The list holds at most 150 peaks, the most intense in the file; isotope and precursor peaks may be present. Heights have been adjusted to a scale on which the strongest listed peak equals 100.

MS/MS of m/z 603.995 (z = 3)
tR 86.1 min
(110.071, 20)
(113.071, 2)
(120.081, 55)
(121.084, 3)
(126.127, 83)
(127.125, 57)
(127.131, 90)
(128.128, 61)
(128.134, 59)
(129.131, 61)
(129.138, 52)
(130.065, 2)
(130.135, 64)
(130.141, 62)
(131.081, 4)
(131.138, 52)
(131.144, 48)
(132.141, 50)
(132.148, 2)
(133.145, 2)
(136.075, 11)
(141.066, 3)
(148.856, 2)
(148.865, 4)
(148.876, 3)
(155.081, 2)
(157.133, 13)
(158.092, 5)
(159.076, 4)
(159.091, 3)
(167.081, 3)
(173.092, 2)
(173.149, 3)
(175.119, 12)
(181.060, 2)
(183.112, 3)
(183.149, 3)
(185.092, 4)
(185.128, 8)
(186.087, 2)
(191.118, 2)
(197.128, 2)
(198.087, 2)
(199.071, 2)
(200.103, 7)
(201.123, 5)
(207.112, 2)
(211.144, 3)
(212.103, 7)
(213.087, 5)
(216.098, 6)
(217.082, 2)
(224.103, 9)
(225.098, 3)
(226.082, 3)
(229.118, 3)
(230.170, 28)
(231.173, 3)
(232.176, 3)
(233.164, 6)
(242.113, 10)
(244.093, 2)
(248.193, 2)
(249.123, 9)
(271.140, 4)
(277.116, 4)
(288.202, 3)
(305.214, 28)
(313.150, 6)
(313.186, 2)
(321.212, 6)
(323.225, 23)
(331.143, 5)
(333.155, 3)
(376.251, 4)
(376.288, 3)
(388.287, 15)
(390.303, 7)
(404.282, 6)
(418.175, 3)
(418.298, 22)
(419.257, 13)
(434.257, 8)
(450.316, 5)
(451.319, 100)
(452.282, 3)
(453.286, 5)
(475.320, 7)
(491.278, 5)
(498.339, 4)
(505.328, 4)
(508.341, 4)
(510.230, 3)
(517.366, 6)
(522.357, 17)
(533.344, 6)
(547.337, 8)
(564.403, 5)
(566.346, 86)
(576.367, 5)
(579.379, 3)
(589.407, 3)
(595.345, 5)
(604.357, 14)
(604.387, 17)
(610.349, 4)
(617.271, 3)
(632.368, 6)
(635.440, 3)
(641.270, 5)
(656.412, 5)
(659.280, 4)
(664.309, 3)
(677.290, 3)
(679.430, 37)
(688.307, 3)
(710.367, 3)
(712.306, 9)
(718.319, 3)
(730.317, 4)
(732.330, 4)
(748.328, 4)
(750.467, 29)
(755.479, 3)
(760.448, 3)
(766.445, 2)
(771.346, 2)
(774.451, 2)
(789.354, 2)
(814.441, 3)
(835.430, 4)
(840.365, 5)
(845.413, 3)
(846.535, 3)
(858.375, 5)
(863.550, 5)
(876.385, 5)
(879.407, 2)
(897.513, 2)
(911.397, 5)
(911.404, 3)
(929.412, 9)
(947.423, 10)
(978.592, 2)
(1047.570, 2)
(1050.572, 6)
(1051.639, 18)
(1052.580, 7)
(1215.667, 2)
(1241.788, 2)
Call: GTTASQMAQALALDK[TMTpro]
Conf.: confident
Not ruled out: n/a
Calculated mass: 1808.9627 Da | Share of listed intensity explained: 63%
Assignments:
- 451.319: y(1)
- 566.346: y(2)
- 679.430: y(3)
- 750.467: y(4)
- 863.550: y(5)
- 159.076: b(2)
- 677.290: b(7)
- 748.328: b(8)
- 876.385: b(9)
- 947.423: b(10)
- 141.066: b(2)-H2O
- 242.113: b(3)-H2O
- 313.150: b(4)-H2O
- 659.280: b(7)-H2O
- 730.317: b(8)-H2O
- 858.375: b(9)-H2O
- 929.412: b(10)-H2O
- 271.140: int AQA
- 313.186: int QAL
- 331.143: int QMA
- 418.175: int ASQM
- 305.214: cleaved tag
- 126.127: reporter
- 127.125: reporter
- 127.131: reporter
- 128.128: reporter
- 128.134: reporter
- 129.131: reporter
- 129.138: reporter
- 130.135: reporter
- 130.141: reporter
- 131.138: reporter
- 131.144: reporter
- 132.141: reporter
- 132.148: reporter
- 133.145: reporter

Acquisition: The analysed material came from Mus musculus. Conditions of this sample: material: chondrocytes; extract: total protein (unenriched); fraction: 01. Proteins were proteolysed with trypsin. Instrument of acquisition: Orbitrap Fusion Lumos.